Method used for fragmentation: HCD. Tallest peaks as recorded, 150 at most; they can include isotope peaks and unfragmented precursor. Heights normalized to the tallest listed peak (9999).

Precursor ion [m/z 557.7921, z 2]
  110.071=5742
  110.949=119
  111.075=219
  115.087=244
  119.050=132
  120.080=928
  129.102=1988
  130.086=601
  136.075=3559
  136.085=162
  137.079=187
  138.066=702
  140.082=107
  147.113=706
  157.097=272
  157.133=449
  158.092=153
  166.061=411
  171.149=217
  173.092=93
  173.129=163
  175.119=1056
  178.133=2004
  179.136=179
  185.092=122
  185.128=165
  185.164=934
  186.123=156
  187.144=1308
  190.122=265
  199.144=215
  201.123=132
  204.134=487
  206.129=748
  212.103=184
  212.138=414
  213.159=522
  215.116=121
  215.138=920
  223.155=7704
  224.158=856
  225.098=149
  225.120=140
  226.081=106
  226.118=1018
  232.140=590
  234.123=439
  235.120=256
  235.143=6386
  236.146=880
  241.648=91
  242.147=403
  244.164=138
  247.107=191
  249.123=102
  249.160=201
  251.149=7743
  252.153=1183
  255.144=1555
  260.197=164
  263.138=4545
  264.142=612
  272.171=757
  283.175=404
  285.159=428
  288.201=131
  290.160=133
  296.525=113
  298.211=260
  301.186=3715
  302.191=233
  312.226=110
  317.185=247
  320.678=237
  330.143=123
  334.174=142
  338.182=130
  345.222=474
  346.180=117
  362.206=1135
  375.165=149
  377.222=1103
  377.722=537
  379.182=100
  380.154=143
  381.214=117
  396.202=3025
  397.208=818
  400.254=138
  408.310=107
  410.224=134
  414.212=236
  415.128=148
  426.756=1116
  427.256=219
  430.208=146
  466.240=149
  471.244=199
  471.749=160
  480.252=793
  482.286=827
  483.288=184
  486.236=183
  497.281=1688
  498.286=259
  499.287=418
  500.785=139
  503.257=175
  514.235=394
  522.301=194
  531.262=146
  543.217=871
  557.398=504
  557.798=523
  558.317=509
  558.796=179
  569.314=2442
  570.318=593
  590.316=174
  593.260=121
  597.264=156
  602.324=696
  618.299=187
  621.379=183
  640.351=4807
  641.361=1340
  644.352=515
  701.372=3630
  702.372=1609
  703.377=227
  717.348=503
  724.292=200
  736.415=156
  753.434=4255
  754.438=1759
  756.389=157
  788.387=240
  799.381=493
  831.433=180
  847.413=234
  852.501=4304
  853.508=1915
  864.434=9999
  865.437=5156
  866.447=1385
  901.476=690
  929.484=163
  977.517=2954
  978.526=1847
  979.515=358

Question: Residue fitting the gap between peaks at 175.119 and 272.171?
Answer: The match is proline (P): gap 97.052, residue mass 97.053.

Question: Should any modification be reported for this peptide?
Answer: No, none.

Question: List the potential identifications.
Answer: {"HLYGFPQPR": "secure"}

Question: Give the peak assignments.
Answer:
imm H 110.071
imm H+i 111.075
imm F 120.080
imm Y 136.075
imm Y+i 137.079
y1-NH3 158.092
y1 175.119
a2 223.155
a2+i 224.158
int PQ 226.118
b2 251.149
b2+i 252.153
y2-NH3 255.144
y2 272.171
int LYG 334.174
b3-H2O 396.202
b3-H2O+i 397.208
b3 414.212
int GFPQ 430.208
y4-NH3 480.252
y4 497.281
y4+i 498.286
b5 618.299
y5 644.352
y6 701.372
y6+i 702.372
y6+2i 703.377
y7-NH3 847.413
y7 864.434
y7+i 865.437
y7+2i 866.447
y8 977.517
y8+i 978.526